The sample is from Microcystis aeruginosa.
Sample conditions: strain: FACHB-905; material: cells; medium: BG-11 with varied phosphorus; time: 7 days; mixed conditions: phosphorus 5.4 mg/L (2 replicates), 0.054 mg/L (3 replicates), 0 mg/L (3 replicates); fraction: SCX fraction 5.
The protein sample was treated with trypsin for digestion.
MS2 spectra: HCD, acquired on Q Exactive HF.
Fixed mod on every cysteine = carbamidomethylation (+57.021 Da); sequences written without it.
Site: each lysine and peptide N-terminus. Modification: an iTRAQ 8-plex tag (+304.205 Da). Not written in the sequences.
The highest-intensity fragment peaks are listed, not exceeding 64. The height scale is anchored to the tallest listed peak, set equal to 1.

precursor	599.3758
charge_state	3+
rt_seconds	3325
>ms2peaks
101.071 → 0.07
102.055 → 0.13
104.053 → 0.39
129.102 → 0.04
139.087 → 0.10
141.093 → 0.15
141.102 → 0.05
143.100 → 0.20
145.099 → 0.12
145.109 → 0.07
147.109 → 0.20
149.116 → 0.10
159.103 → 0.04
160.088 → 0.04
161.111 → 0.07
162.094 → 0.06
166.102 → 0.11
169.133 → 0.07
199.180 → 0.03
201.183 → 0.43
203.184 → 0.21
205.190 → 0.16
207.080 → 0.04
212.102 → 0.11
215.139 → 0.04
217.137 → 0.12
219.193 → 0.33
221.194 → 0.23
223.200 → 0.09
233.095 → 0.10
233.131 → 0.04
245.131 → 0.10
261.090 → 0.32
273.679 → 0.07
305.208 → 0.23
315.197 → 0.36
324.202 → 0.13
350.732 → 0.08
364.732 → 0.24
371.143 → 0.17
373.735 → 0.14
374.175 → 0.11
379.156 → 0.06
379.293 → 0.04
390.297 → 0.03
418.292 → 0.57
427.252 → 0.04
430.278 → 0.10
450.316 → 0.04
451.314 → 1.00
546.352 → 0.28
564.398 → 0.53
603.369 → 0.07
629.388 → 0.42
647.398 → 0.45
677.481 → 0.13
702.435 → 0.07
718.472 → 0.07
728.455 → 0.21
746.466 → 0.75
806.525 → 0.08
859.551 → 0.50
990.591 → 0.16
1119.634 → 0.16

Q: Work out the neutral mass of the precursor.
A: A neutral mass of 1795.106 Da follows from (m/z − 1.00728) × 3.

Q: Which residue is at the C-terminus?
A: Lysine (K).

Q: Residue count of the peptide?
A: The peptide is 10 residues long.

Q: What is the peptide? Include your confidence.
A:
* IQTVIMELLK (prob. 99%)

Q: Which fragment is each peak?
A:
101.071 imm Q
102.055 imm E
104.053 imm M
217.137 int(IM-CO)
233.095 int(ME-CO)
245.131 int(IM)
261.090 int(ME)
305.208 whole tag
374.175 int(IME)
390.297 a1
418.292 b1
451.314 y1
546.352 b2
564.398 y2
629.388 b3-H2O
647.398 b3
677.481 y3
718.472 a4
728.455 b4-H2O
746.466 b4
806.525 y4
859.551 b5
990.591 b6
1119.634 b7

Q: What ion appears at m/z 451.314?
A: m/z 451.314: y1, the last residue (K), charge 1+.

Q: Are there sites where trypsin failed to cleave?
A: None present.

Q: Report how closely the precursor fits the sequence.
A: The error is -2.6 ppm relative to the theoretical m/z of 599.3774.

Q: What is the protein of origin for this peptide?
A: ABC-transporter ATP-binding protein (MAE_35550, B0JNE7), residues 185 to 194.